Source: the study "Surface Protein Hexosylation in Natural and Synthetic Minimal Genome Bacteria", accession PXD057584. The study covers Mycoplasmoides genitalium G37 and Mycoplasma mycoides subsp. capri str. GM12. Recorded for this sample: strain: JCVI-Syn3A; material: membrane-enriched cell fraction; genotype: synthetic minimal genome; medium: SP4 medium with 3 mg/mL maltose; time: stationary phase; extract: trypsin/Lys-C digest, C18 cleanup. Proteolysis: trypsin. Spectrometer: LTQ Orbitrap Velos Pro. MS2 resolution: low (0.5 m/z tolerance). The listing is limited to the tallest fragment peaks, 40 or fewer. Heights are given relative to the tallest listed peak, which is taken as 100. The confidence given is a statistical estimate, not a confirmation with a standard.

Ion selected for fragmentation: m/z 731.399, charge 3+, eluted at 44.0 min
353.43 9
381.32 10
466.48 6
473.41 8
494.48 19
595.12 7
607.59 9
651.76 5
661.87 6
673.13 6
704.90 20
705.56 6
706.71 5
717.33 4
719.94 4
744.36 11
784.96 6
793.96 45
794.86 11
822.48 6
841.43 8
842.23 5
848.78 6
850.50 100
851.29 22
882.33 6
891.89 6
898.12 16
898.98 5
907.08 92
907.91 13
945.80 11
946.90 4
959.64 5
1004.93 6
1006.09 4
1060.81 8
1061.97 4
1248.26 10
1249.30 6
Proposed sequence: [Gln->pyro-Glu]-QVGLIIVNALKDPSEENLEK
Est. probability: 90%
Modifications: cyclisation to pyroglutamate on the N-terminus | Chemical formula: C97H162N24O33 | Calculated monoisotopic mass: 2191.1736 Da | Share of listed intensity explained: 26% | Cleavages seen: 8 of 19 | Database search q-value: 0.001 | Protein match: Serine hydroxymethyltransferase (glyA, Q6MS85) | Location: 374-393 | Order not fixed by the main ion series: Q1-I5, N8-A9, S14-K20
Assigned peaks: a4 = 353.43 | b4 or y6²⁺ = 381.32 | y8²⁺ = 473.41 | b5 = 494.48 | y10²⁺ = 595.12 | b6 = 607.59 | y11²⁺ = 651.76 | b13²⁺ = 673.13 | y13²⁺ = 744.36 | y15-H2O²⁺ = 841.43 | y7 = 848.78 | b9 = 891.89 | y8 = 945.80 | y8 13C = 946.90 | b10 = 1004.93 | b10 13C = 1006.09 | y9 = 1060.81 | y9 13C = 1061.97